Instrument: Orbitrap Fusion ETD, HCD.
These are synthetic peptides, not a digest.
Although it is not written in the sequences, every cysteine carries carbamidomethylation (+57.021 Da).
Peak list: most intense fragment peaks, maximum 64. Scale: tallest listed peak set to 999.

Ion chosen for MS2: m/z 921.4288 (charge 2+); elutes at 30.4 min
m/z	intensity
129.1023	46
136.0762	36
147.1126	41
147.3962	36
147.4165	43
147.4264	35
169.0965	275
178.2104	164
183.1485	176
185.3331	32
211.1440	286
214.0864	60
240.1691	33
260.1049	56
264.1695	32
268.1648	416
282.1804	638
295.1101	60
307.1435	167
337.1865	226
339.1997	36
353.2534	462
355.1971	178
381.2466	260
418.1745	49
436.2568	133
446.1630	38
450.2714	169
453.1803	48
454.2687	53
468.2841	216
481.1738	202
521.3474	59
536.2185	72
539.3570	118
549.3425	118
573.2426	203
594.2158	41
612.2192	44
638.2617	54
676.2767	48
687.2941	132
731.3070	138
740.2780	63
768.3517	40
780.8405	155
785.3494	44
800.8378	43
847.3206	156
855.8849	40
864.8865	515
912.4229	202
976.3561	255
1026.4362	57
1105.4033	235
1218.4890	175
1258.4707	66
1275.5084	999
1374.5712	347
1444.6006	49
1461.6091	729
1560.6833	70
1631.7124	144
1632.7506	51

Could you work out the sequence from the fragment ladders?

The precursor is at m/z 921.4288, its charge is 2+, and its neutral mass is 1840.843 Da.

From a start of water plus a proton (19.018), the y ions read from the C-terminal end:
y1 147.1126: +128.0948 = K
y2 307.1435: +160.0309 = C(+57.02)
y4 573.2426: +266.0991 = a gap that could be E + H
y5 687.2941: +114.0515 = N
y6 847.3206: +160.0265 = C(+57.02)
y7 976.3561: +129.0355 = E
y8 1105.4033: +129.0472 = E
y9 1218.4890: +113.0857 = L/I
y10 1275.5084: +57.0194 = G
y11 1374.5712: +99.0628 = V
y12 1461.6091: +87.0379 = S
y13 1560.6833: +99.0742 = V
y14 1631.7124: +71.0291 = A
From the final y ion to the full peptide (MH+): 210.14 = a gap that could be L/I + P

Stepping through the b ions from the N-terminus, beginning from a proton (1.007):
b2 211.1440: +210.1367 = a gap that could be L/I + P
b3 282.1804: +71.0364 = A
b4 381.2466: +99.0662 = V
b5 468.2841: +87.0375 = S

Partial sequence: <210.1367>AVSVGLEECN<266.0991>CK. Any L could be I.

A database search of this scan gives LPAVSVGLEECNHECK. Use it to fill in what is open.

210.1367 Da is LP, whose residues add up to 210.137.
266.0991 Da is HE, whose residues add up to 266.102.
Peptide mass: 1840.845 Da (calculated).

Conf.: firm
Ion assignments:
- 147.11: y1
- 307.14: y2
- 573.24: y4
- 687.29: y5
- 847.32: y6
- 976.36: y7
- 1105.40: y8
- 1218.49: y9
- 1275.51: y10
- 638.26: y10^2+
- 1374.57: y11
- 1461.61: y12
- 731.31: y12^2+
- 1560.68: y13
- 780.84: y13^2+
- 1631.71: y14
- 864.89: y15^2+
- 211.14: b2
- 282.18: b3
- 381.25: b4
- 468.28: b5
- 768.35: b14^2+
- 129.10: y1-H2O
- 418.17: y3-H2O
- 1258.47: y10-NH3
- 855.88: y15-H2O^2+
- 264.17: b3-H2O
- 450.27: b5-H2O
- 549.34: b6-H2O
- 183.15: a2
- 353.25: a4
- 912.42: prec-H2O^2+
- 169.10: int. PA
- 268.16: int. PAV
- 355.20: int. PAVS
- 454.27: int. PAVSV